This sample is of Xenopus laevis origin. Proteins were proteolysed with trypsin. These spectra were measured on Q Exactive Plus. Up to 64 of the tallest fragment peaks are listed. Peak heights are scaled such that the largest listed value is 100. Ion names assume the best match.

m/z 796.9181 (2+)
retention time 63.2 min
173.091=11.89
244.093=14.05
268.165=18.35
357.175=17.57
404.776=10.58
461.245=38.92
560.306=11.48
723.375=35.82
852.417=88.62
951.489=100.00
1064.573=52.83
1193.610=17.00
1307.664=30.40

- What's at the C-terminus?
  Arginine (R).

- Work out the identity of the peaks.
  {"461.245": "y4", "723.375": "y6", "852.417": "y7", "951.489": "y8", "1064.573": "y9", "1193.610": "y10", "1307.664": "y11", "173.091": "b2", "268.165": "b3-H2O", "244.093": "int(NE)", "357.175": "int(LNE)"}

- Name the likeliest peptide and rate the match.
  ATLNELVEYVATNR
Conf.: 0.99

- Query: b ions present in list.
  b2.

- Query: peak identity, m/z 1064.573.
  The ion y9 accounts for m/z 1064.573: the last 9 residues (LVEYVATNR), charge 1+.

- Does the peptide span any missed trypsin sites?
  It has none.